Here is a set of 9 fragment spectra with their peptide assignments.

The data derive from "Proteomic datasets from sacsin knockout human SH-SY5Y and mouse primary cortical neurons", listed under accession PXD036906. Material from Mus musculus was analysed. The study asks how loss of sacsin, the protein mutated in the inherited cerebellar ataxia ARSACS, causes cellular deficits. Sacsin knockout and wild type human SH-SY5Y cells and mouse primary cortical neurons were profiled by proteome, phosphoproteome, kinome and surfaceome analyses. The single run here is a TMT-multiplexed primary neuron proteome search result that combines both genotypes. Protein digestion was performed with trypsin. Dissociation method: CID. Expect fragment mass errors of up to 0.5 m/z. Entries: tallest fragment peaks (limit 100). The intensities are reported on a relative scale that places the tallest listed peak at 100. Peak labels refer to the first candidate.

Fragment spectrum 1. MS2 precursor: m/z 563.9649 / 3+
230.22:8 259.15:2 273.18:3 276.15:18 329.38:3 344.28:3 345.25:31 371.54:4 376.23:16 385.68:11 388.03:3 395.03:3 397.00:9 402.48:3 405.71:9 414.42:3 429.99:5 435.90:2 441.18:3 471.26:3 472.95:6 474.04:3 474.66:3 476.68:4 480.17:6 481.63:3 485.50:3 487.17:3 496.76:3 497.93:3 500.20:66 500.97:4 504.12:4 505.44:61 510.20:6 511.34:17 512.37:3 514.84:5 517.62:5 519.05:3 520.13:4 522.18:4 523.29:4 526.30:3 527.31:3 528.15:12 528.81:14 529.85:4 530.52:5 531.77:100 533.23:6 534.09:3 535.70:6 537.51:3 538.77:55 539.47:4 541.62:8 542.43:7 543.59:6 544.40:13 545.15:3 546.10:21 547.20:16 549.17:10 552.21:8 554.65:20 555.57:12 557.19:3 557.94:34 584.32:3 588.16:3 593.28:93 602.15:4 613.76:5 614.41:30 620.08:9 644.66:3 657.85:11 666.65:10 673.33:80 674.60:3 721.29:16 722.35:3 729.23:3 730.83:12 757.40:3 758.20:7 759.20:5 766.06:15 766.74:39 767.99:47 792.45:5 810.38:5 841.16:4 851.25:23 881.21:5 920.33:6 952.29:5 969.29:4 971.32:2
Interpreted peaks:
376.23: y1 +K[TMT6plex]
505.44: y2 +E
721.29: y4 +TD
792.45: y5 +A
397.00: y5++
538.77: y8++ +RGA
673.33: y11++ +GPD
345.25: b1 +[TMT6plex]-D
614.41: b4 +GPD
385.68: b5++ +R
593.28: b10++
657.85: b11++ +E
557.94: p-H2O+++
722.35: y4 13C
Sequence: [TMT6plex]-DGPDRGAATDEK[TMT6plex]
Reliability: 99%
Other possibilities: none
Modified residues: a TMT 6/10/11-plex tag on the N-terminus and a TMT 6/10/11-plex tag on K12
Monoisotopic mass: 1688.8735 Da
Share of listed intensity explained: 38%
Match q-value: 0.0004
Observed mass: 1688.873 Da

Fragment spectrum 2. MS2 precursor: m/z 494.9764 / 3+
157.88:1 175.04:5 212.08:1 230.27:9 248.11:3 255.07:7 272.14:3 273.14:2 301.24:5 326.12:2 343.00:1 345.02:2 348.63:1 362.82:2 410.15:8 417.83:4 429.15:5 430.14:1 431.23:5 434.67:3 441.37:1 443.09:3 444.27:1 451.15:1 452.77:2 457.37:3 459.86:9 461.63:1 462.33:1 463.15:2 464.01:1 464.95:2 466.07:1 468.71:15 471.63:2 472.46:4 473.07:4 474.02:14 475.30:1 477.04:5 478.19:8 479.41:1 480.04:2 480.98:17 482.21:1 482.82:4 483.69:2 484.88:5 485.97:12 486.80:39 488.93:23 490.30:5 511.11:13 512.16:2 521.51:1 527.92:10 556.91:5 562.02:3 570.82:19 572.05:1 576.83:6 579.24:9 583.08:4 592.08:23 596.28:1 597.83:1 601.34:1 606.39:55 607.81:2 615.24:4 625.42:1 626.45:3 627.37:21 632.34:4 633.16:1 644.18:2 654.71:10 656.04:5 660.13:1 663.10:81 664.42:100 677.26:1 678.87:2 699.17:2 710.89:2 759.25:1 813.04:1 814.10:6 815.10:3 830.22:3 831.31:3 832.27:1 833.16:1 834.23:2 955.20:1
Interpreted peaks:
175.04: y1 +R
272.14: y2 +P
511.11: y5 +PAA
434.67: y6++ +K[TMT6plex]
527.92: y8++ +VS
592.08: y9++ +Q
301.24: b1 +[TMT6plex]-A
429.15: b2 +Q
615.24: b4 +VS
486.80: b5++ +K[TMT6plex]
570.82: b7++ +PA
606.39: b8++ +A
654.71: b9++ +P
255.07: y2-NH3
488.93: p-H2O+++
430.14: b2 13C
512.16: y5 13C
Sequence: [TMT6plex]-AQVSK[TMT6plex]PAAPR
Reliability: 99%
Other possibilities: none
Modified residues: a TMT 6/10/11-plex tag on the N-terminus and a TMT 6/10/11-plex tag on K5
Monoisotopic mass: 1481.9084 Da
Share of listed intensity explained: 33%
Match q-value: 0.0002
Observed mass: 1481.907 Da

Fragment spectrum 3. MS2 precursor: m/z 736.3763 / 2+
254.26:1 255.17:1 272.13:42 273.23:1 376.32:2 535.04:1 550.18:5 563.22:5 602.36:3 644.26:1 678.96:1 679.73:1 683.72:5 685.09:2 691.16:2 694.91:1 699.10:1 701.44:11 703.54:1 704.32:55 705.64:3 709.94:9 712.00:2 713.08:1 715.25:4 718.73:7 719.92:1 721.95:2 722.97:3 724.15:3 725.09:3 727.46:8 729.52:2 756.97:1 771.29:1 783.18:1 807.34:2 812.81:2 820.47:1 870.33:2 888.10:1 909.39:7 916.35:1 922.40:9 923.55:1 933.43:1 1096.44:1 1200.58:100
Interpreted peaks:
272.13: y2 +PR
550.18: y4 +YD
922.40: b6
1200.58: b8 +YD
727.46: p-H2O++
923.55: b6 13C
Sequence: [TMT6plex]-MVALYDYDPR
Reliability: 90%
Other possibilities: none
Modified residues: a TMT 6/10/11-plex tag on the N-terminus
Monoisotopic mass: 1470.7380 Da
Share of listed intensity explained: 51%
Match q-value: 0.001
Observed mass: 1470.738 Da

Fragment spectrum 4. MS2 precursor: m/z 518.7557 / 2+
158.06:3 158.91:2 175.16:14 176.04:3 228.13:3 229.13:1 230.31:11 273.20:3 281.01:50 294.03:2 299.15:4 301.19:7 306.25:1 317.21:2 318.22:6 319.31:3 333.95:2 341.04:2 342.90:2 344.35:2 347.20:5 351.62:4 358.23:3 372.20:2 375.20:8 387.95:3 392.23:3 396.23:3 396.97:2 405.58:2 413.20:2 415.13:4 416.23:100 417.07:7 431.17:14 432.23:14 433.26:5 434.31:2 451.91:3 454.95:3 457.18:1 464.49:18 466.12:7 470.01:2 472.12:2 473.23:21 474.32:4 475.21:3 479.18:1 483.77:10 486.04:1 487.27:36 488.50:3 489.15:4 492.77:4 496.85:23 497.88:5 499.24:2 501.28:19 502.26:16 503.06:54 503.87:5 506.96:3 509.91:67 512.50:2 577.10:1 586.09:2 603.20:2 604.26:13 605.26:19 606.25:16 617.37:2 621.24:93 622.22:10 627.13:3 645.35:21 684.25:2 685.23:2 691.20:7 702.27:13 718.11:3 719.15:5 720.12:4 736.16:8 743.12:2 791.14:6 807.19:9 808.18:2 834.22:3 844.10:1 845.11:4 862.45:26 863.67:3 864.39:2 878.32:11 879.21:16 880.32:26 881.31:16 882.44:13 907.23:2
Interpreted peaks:
175.16: y1 +R
392.23: y3 +GC[Carbamidomethyl]
621.24: y5 +TQ
736.16: y6 +D
301.19: b1 +[TMT6plex]-A
416.23: b2 +D
645.35: b4 +TQ
702.27: b5 +G
862.45: b6 +C[Carbamidomethyl]
158.06: y1-NH3
318.22: y2-NH3
375.20: y3-NH3
604.26: y5-NH3
273.20: a1
617.37: a4
509.91: p-H2O++
417.07: b2 13C
622.22: y5 13C
Sequence: [TMT6plex]-ADTQGC[Carbamidomethyl]R
Reliability: 90%
Other possibilities: none
Modified residues: a TMT 6/10/11-plex tag on the N-terminus and carbamidomethylation on C6
Monoisotopic mass: 1035.4970 Da
Share of listed intensity explained: 41%
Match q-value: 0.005
Observed mass: 1035.497 Da

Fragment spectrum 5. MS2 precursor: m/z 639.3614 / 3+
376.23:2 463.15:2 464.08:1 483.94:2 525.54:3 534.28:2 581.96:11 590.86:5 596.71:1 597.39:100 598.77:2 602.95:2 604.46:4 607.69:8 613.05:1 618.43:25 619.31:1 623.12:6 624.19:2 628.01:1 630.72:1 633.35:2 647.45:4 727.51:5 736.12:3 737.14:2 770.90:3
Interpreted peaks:
376.23: y1 +K[TMT6plex]
463.15: y2 +S
623.12: y3 +C[Carbamidomethyl]
736.12: y4 +L
590.86: b9++
647.45: b10++ +L
727.51: b11++ +C[Carbamidomethyl]
770.90: b12++ +S
581.96: b9-H2O++
633.35: p-H2O+++
624.19: y3 13C
737.14: y4 13C
Sequence: [TMT6plex]-GDHSVQLTLLC[Carbamidomethyl]SK[TMT6plex]
Reliability: 99%
Other possibilities: none
Modified residues: a TMT 6/10/11-plex tag on the N-terminus, carbamidomethylation on C11 and a TMT 6/10/11-plex tag on K13
Monoisotopic mass: 1915.0603 Da
Share of listed intensity explained: 23%
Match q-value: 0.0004
Observed mass: 1915.062 Da

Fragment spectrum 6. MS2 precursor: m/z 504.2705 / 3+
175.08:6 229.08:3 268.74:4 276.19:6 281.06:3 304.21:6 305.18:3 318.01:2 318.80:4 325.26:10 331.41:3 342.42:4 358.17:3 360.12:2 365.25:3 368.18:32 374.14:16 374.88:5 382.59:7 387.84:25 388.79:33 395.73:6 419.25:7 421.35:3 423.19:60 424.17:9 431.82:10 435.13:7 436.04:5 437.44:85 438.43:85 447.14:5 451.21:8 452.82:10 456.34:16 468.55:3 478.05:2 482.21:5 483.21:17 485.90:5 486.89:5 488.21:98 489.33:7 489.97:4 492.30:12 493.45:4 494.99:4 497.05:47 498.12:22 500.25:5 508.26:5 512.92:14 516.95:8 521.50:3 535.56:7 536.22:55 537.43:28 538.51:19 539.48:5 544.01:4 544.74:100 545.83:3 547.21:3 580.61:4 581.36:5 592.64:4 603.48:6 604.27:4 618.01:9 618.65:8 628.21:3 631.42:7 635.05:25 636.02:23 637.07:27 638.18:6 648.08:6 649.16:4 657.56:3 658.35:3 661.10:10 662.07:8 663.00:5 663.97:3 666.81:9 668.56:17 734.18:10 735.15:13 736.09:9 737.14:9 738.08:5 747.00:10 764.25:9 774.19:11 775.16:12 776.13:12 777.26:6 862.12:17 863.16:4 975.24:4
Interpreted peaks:
175.08: y1 +R
276.19: y2 +T
423.19: y3 +F
536.22: y4 +I
325.26: y5++ +I
764.25: y6 +D
431.82: b6++
488.21: b7++ +I
544.74: b8++ +I
424.17: y3 13C
Sequence: [TMT6plex]-SSEDVDIIFTR
Reliability: 99%
Other possibilities: none
Modified residues: a TMT 6/10/11-plex tag on the N-terminus
Monoisotopic mass: 1509.7878 Da
Share of listed intensity explained: 27%
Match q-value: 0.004
Observed mass: 1509.790 Da

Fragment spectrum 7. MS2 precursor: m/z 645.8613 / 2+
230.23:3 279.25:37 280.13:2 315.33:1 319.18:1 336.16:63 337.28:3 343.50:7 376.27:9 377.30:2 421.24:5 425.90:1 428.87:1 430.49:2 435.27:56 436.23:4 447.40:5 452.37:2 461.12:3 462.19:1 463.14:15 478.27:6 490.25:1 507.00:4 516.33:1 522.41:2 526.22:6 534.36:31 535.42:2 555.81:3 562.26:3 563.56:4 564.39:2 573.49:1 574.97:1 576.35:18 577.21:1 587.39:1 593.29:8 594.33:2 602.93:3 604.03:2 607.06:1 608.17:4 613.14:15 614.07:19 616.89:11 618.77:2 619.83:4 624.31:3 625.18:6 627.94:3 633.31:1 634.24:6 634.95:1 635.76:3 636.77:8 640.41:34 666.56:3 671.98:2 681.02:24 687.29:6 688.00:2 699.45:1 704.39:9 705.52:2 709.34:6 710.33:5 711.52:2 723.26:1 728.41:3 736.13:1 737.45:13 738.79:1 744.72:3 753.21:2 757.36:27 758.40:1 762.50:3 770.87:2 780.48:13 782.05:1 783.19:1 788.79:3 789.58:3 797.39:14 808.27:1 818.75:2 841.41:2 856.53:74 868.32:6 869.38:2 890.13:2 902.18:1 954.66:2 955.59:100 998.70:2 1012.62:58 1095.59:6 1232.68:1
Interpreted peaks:
279.25: y2 +PY
336.16: y3 +G
435.27: y4 +V
534.36: y5 +V
704.39: y7 +AV
757.36: b5
856.53: b6 +V
955.59: b7 +V
1012.62: b8 +G
640.41: b4-H2O
436.23: y4 13C
535.42: y5 13C
705.52: y7 13C
758.40: b5 13C
Sequence: [TMT6plex]-EVEAVVVGPY
Reliability: 99%
Other possibilities: none
Modified residues: a TMT 6/10/11-plex tag on the N-terminus
Monoisotopic mass: 1289.7070 Da
Share of listed intensity explained: 58%
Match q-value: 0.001
Observed mass: 1289.708 Da

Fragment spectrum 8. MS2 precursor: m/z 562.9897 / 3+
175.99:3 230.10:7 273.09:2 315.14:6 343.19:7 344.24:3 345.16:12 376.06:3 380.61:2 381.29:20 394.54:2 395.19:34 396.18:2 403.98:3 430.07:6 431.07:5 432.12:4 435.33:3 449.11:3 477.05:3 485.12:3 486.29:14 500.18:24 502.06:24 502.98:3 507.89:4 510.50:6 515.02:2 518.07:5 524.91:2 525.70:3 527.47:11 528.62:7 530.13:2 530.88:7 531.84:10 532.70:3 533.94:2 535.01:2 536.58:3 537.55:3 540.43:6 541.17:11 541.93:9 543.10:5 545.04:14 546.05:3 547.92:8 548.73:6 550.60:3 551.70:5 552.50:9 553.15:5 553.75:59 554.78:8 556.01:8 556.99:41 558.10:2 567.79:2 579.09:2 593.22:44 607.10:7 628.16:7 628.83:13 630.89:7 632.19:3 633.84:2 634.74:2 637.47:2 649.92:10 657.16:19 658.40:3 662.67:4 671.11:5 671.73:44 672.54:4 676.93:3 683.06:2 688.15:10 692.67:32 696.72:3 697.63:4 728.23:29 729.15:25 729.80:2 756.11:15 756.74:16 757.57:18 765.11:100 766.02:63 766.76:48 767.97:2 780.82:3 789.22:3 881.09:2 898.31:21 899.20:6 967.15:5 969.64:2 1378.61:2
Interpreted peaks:
502.06: y6
688.15: y8 +GE
898.31: y10 +PL
671.73: y12++ +SK[TMT6plex]
345.16: b1 +[TMT6plex]-D
789.22: b3 +SK[TMT6plex]
395.19: b3++
500.18: b5++ +PL
593.22: b7++ +GE
657.16: b9++ +AG
692.67: b10++ +A
728.23: b11++ +A
756.74: b12++ +G
628.83: b8++ or y11++
556.99: p-H2O+++
502.98: y6 13C
899.20: y10 13C
Sequence: [TMT6plex]-DSK[TMT6plex]PLGEAGAAGR
Reliability: 99%
Other possibilities: none
Modified residues: a TMT 6/10/11-plex tag on the N-terminus and a TMT 6/10/11-plex tag on K3
Monoisotopic mass: 1685.9466 Da
Share of listed intensity explained: 35%
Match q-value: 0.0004
Observed mass: 1685.947 Da

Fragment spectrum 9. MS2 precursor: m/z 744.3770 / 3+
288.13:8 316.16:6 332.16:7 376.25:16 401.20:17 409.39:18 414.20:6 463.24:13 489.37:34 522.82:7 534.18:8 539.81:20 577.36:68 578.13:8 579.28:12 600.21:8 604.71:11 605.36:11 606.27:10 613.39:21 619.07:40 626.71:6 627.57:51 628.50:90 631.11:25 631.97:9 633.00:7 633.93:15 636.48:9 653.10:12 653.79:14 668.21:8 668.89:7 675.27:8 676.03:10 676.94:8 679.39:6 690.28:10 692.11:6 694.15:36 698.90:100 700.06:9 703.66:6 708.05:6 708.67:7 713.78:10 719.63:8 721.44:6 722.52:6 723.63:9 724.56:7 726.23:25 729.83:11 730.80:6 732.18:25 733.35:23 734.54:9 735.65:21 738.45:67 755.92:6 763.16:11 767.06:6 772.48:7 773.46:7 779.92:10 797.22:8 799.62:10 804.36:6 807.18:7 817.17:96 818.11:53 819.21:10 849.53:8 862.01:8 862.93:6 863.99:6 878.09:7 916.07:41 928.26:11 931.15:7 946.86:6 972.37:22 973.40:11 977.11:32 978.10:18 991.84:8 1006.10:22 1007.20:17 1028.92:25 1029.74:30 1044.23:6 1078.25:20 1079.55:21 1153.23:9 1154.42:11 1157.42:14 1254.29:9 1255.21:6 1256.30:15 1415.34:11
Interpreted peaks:
288.13: y2 +LR
401.20: y3 +L
817.17: y7
977.11: y8 +C[Carbamidomethyl]
489.37: y8++
1078.25: y9 +T
539.81: y9++
613.39: y10++ +F
414.20: b2 +[TMT6plex]-AI
600.21: b3 +W
763.16: b4 +Y
878.09: b5 +D
1006.10: b6 +Q
1153.23: b7 +F
1254.29: b8 +T
627.57: b8++
916.07: b13++
972.37: b14++ +L
1028.92: b15++ +L
698.90: b9-H2O++
738.45: p-H2O+++
818.11: y7 13C
978.10: y8 13C
1007.20: b6 13C
1255.21: b8 13C
Sequence: [TMT6plex]-AIWYDQFTC[Carbamidomethyl]PDGFLLR
Reliability: 99%
Other possibilities: none
Modified residues: a TMT 6/10/11-plex tag on the N-terminus and carbamidomethylation on C9
Monoisotopic mass: 2230.1084 Da
Share of listed intensity explained: 43%
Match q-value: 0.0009
Observed mass: 2230.109 Da